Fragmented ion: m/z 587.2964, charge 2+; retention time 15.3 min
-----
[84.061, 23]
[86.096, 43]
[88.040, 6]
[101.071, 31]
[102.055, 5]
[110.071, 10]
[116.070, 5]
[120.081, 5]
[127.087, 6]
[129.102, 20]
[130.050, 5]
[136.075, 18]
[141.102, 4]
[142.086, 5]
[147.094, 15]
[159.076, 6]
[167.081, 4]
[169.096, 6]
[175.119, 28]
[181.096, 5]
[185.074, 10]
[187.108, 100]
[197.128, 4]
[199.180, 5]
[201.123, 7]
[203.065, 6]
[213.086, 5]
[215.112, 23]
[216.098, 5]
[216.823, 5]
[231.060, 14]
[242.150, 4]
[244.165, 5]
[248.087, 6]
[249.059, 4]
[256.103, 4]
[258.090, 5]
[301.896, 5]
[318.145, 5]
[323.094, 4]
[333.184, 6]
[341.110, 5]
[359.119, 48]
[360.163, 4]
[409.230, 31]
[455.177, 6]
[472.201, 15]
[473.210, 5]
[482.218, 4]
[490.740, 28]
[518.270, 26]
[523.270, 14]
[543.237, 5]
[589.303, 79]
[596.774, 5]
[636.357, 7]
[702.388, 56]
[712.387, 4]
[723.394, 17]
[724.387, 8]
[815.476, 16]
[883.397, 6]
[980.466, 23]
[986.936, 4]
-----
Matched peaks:
y1 +R 175.119
y3 +SA 333.184
y5 +GQ 518.270
y6 +A 589.303
y7 +I 702.388
y8 +L 815.476
b2 +DD 231.060
b3 +Q 359.119
b4 +L 472.201
b3-H2O 341.110
b4-NH3 455.177
a1 88.040
a2 203.065
internal-IAG 242.150
immonium L/I 86.096
immonium Q 101.071
Proposed peptide: DDQLIAGQSAR (high)
PTMs: none; Formula: C47H80N16O19; Calculated mass: 1172.5786 Da; Error: -0.3 ppm; Share of listed intensity explained: 44%; Neutral mass: 1172.578 Da; Cleavage: one end was not made by the enzyme

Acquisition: Material from Mus musculus was analysed. Recorded for this sample: strain: C57BL/6N; material: colonic mucus, MUC2 gel band; genotype: wild type. Proteolytic enzyme: trypsin. The data come from Q Exactive HF.